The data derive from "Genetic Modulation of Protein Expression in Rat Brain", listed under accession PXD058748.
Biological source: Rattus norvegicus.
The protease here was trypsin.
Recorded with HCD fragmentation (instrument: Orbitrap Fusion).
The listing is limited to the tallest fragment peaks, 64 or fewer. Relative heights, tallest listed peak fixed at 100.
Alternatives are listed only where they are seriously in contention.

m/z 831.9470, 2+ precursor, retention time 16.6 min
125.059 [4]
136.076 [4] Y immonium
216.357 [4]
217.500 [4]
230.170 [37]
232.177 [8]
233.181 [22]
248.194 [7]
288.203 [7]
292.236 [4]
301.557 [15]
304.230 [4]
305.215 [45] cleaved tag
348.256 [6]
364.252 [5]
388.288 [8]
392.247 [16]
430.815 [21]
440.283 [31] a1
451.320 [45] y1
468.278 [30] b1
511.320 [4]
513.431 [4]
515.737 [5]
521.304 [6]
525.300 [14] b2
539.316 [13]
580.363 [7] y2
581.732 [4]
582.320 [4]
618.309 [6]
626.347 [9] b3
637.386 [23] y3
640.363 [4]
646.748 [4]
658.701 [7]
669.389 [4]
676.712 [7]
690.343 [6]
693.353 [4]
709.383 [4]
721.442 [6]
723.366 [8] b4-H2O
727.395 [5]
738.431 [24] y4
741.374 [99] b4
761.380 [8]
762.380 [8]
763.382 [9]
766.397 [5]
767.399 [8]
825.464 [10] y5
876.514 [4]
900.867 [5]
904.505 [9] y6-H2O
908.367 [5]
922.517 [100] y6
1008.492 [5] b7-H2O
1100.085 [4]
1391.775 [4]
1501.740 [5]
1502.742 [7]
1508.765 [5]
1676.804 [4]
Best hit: (tmtpro)-YGTDPSTGEK(tmtpro) 0.99
Modifications: a TMTpro tag on the N-terminus and a TMTpro tag on K10; Error: +2.2 ppm; Matched intensity: 57%; Bond coverage: 9 of 9; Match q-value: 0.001; Protein: RING-type E3 ubiquitin-protein ligase PPIL2 (Ppil2, A6JSN3); Position in protein: 73-82; Precursor neutral mass: 1661.879 Da; Order taken from the database: none